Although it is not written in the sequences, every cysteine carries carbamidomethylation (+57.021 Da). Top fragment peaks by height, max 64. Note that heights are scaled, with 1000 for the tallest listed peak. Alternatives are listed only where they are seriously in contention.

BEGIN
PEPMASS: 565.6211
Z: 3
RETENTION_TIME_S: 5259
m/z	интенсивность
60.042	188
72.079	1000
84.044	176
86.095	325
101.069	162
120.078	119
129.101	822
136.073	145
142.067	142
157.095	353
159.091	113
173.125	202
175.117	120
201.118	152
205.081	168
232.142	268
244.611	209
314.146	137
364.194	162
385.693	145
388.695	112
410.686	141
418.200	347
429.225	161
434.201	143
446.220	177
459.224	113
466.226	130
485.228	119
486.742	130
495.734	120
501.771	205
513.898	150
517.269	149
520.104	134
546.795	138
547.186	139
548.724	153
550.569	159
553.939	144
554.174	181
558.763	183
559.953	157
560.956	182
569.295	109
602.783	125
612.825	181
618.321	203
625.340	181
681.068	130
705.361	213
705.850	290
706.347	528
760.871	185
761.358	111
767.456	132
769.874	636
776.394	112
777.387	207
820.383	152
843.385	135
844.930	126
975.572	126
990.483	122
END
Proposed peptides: {"GVQDALDVVASTVADGR and a sodium ion in place of a proton (+21.982 Da), position not fixed by the fragments": "90%"}
Fragment annotation:
| m/z | ion |
|---|---|
| 175.117 | y_1 |
| 232.142 | y_2 |
| 418.200 | y_4 |
| 517.269 | y_5 |
| 618.321 | y_6 |
| 705.361 | y_7 |
| 776.394 | y_8 |
| 388.695 | y_8(2+) |
| 612.825 | y_12(2+) |
| 705.850 | y_14(2+) |
| 769.874 | y_15(2+) |
| 157.095 | b_2 |
| 820.383 | b_8 |
| 990.483 | b_10 |
| 429.225 | y_9-18(2+) |
| 760.871 | y_15-18(2+) |
| 761.358 | y_15-17(2+) |
| 129.101 | a_2 |
| 72.079 | imm(V) |
| 84.044 | imm(Q-17) |
| 86.095 | imm(L/I) |

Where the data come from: The sample comes from Haloferax mediterranei ATCC 33500. The sample: strain: R-4 (ATCC 33500); material: membrane fraction (detergent micelles); genotype: wild type; treatment: anaerobic with 50 mM nitrate (denitrifying); time: 6 days anaerobic incubation; medium: 20% salt water with 0.5% yeast extract; extract: Triton X-100 solubilised membrane proteins; method: reversed-phase peptide LC, positive ESI QTOF, Auto MS/MS. The proteins underwent trypsin digestion. The spectra were recorded with CID fragmentation.